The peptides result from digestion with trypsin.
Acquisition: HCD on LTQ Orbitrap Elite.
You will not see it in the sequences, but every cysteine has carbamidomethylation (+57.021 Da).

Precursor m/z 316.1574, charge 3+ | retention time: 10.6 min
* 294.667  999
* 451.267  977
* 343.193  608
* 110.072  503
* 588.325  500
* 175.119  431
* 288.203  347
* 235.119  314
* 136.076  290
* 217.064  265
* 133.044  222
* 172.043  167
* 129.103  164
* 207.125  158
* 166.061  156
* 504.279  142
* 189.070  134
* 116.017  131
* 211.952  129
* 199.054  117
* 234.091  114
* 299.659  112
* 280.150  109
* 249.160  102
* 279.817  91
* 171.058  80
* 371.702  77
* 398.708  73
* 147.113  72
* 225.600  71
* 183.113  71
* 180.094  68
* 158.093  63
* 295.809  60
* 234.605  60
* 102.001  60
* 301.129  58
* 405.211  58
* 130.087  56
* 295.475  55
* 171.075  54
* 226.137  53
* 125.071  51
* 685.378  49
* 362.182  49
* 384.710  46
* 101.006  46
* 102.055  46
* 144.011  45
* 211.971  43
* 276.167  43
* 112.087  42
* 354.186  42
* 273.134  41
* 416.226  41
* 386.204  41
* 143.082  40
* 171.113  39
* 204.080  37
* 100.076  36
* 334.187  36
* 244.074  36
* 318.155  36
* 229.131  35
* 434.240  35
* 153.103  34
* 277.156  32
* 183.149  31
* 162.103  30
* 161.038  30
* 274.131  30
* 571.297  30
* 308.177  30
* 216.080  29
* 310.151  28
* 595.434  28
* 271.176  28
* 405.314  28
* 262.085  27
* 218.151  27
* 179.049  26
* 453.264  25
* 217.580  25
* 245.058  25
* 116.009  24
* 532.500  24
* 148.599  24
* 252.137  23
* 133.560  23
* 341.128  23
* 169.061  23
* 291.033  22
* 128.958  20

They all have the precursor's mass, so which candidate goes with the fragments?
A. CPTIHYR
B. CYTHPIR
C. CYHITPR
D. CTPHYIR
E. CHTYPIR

D

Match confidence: firm
Identified fragments:
- immonium H, 110.07
- immonium R-NH3, 112.09
- a1, 133.04
- immonium Y, 136.08
- y1-NH3, 158.09
- y1, 175.12
- internal PH-CO, 207.13
- y3²⁺, 226.14
- y5³⁺, 229.13
- a2, 234.09
- internal PH, 235.12
- b2-H2O, 244.07
- internal YI-CO, 249.16
- b2, 262.09
- y2-NH3, 271.18
- internal HY-CO, 273.13
- internal YI, 277.16
- y2, 288.20
- y4²⁺, 294.67
- internal HY, 301.13
- precursor-H2O³⁺, 310.15
- b3-H2O, 341.13
- y5²⁺, 343.19
- y6-H2O²⁺, 384.71
- y3-NH3, 434.24
- y3, 451.27
- y4-NH3, 571.30
- y4, 588.33
- y5, 685.38